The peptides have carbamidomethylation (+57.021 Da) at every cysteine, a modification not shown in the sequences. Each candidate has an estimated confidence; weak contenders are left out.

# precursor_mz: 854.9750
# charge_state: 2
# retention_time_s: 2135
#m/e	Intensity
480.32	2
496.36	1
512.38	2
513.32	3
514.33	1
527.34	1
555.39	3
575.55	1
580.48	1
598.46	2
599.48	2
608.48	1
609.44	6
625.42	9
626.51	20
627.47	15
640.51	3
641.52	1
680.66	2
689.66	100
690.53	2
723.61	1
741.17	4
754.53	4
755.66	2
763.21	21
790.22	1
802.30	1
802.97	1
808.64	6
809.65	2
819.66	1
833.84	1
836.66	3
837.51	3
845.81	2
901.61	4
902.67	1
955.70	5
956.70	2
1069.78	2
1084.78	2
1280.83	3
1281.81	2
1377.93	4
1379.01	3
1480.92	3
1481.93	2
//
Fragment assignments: 640.51: y6, 808.64: y8 +PA, 955.70: y9 +F, 1084.78: y10 +E, 1280.83: y12 +PV, 1377.93: y13 +P, 689.66: y13²⁺, 763.21: y14²⁺ +F, 625.42: b6, 754.53: b7 +E, 901.61: b8 +F, 1069.78: b10 +PA, 1480.92: b14, 741.17: b14²⁺, 641.52: y6 isotope, 755.66: b7 isotope, 809.65: y8 isotope, 902.67: b8 isotope, 956.70: y9 isotope, 1281.81: y12 isotope, 1379.01: y13 isotope, 1481.93: b14 isotope
Proposed peptide: ALFPPVEFPAPRGTPL (99%)
PTMs: none | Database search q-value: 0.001 | Protein's organism: Homo sapiens | Precursor neutral mass: 1707.935 Da | Cleavage: one end was not made by the enzyme | Residues whose order the peaks leave open: A1-L2, P5-V6, P9-A10, P11-T14, P15-L16

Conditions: The specimen is from Homo sapiens. Experimental condition: strain: Expi293F; material: purified protein from PI-PLC-released cell supernatant; genotype: transient expression of HA-NTNG2; extract: HA affinity purification, in-gel chymotrypsin digest. Peptides were produced with chymotrypsin as the protease. Spectrometer: LTQ Orbitrap Velos. Low-resolution MS/MS; allow 0.5 m/z on fragment masses.